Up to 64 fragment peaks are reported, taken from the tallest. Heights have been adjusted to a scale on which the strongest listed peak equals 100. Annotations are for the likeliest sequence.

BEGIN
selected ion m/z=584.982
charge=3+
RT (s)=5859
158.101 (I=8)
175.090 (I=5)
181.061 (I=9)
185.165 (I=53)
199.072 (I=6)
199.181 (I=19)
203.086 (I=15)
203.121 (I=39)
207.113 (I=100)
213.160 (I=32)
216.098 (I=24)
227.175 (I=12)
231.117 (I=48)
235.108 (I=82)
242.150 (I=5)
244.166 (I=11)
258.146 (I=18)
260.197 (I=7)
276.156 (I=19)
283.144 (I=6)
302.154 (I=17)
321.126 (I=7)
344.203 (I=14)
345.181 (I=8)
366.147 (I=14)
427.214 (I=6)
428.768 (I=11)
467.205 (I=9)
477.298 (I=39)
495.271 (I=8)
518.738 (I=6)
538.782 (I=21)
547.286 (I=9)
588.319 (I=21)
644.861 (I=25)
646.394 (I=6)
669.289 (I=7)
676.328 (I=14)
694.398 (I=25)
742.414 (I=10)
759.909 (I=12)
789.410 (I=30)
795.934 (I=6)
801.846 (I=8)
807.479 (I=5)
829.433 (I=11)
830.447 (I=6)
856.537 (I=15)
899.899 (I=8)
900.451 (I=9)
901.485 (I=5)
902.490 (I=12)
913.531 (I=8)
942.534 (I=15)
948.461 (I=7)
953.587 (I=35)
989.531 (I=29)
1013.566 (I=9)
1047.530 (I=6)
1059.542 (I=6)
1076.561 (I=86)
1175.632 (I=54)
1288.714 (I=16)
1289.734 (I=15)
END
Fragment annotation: 276.156 y2, 547.286 y4, 676.328 y5, 789.410 y6, 902.490 y7, 989.531 y8, 495.271 y8^2, 1076.561 y9, 538.782 y9^2, 1175.632 y10, 588.319 y10^2, 1288.714 y11, 644.861 y11^2, 694.398 y12^2, 759.909 y13^2, 235.108 b2, 366.147 b3, 258.146 y2-18, 1059.542 y9-17, 207.113 a2, 175.090 int. AM-28, 185.165 int. VI-28, 199.181 int. IL-28, 203.086 int. AM, 203.121 int. MV-28, 213.160 int. VI, 227.175 int. IL, 231.117 int. MV, 302.154 int. AMV, 344.203 int. MVI
Best hit: YAMVIVSSILERDEK
Confidence in the match: near certain
Modified residues: none | Monoisotopic mass: 1751.9128 Da | Share of listed intensity explained: 71% | Cleavages seen: 11 of 14 | Taxon: Bombyx mori | Measured neutral mass: 1751.924 Da | Stretches of unproven order: Y1-A2, R12-D13, E14-K15

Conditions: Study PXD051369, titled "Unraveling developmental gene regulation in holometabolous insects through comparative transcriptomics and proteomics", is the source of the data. The origin of the sample is Bombyx mori. Experimental condition: material: whole animal; time: pupa, day 3 post-pupation; stage: pupa. The sample was digested using trypsin. The instrument was Orbitrap Exploris 480, and the fragmentation method was HCD.